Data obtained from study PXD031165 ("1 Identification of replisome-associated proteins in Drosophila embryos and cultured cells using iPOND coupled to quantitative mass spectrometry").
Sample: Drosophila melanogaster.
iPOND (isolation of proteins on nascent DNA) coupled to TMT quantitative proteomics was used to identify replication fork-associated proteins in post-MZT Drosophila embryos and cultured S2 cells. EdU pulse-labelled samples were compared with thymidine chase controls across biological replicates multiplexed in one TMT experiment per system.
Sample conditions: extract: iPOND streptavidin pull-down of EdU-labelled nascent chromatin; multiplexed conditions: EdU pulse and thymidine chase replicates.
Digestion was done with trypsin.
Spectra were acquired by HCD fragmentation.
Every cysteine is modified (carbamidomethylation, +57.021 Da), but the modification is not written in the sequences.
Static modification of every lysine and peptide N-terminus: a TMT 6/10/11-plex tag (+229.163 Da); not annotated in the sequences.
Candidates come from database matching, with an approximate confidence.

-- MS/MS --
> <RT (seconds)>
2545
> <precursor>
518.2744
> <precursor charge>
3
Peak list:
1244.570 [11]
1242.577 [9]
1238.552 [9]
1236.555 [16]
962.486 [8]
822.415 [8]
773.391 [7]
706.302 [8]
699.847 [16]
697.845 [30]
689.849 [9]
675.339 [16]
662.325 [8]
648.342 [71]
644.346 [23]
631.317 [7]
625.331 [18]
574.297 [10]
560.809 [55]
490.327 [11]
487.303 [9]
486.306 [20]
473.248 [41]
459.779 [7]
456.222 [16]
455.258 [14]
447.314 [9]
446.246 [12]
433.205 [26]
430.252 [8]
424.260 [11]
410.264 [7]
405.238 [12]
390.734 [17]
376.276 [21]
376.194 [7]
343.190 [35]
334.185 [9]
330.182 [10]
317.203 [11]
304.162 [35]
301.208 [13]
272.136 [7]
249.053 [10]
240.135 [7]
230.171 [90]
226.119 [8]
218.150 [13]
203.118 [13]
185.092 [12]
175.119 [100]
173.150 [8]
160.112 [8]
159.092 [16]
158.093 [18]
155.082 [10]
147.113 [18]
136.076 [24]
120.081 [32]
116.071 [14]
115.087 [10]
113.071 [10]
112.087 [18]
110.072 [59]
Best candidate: MKEASDEER
Probability: 0.95
Modifications: only the fixed ones; Molecular formula: C58[13C]8H111N15[15N]2O23S; Calculated mass: 1551.7969 Da; Protein: Mitochondrial proton/calcium exchanger protein (Letm1, P91927); Protein positions: 680-688; Organism: Drosophila melanogaster; Measured neutral mass: 1551.801 Da
Annotation: [(175.119, "y1+"), (304.162, "y2+"), (433.205, "y3+"), (706.302, "y6+"), (424.260, "b3++"), (459.779, "b4++"), (560.809, "b6++"), (625.331, "b7++"), (689.849, "b8++"), (158.093, "y1-NH3+"), (112.087, "immonium R-NH3"), (230.171, "whole tag")]